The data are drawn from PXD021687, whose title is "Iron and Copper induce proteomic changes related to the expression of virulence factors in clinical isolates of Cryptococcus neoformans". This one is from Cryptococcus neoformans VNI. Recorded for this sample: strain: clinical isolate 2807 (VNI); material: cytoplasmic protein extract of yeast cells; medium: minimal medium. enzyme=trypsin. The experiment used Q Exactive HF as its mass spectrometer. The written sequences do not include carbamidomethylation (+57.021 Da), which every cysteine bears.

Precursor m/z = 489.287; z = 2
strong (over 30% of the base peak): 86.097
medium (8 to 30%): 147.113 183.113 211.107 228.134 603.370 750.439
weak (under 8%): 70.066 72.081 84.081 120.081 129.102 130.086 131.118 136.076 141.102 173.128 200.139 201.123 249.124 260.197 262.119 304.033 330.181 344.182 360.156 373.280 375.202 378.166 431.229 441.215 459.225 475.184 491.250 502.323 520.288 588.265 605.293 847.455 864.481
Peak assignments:
| m/z | ion |
|---|---|
| 147.11 | y1 +K |
| 260.20 | y2 +I |
| 373.28 | y3 +L |
| 502.32 | y4 +E |
| 603.37 | y5 +T |
| 750.44 | y6 +F |
| 864.48 | y7 +N |
| 228.13 | b2 +LN |
| 375.20 | b3 +F |
| 605.29 | b5 +TE |
| 129.10 | y1-H2O |
| 130.09 | y1-NH3 |
| 847.46 | y7-NH3 |
| 211.11 | b2-NH3 |
| 459.23 | b4-NH3 |
| 588.27 | b5-NH3 |
| 200.14 | a2 |
| 249.12 | int FT |
| 262.12 | int NF |
| 344.18 | int TEL |
| 360.16 | int FTE-H2O |
| 378.17 | int FTE |
| 491.25 | int FTEL |
| 84.08 | immonium K-NH3 |
| 86.10 | immonium L/I |
| 120.08 | immonium F |
Best hit: LNFTELIK (prob. 99%)
Mods: none; Elemental formula: C46H76N10O13; Matched intensity: 88%; Cleavages seen: 7 of 7; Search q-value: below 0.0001; From protein: glutamine--fructose-6-phosphate transaminase (isomerizing) (CNAG_01164, J9VNJ0)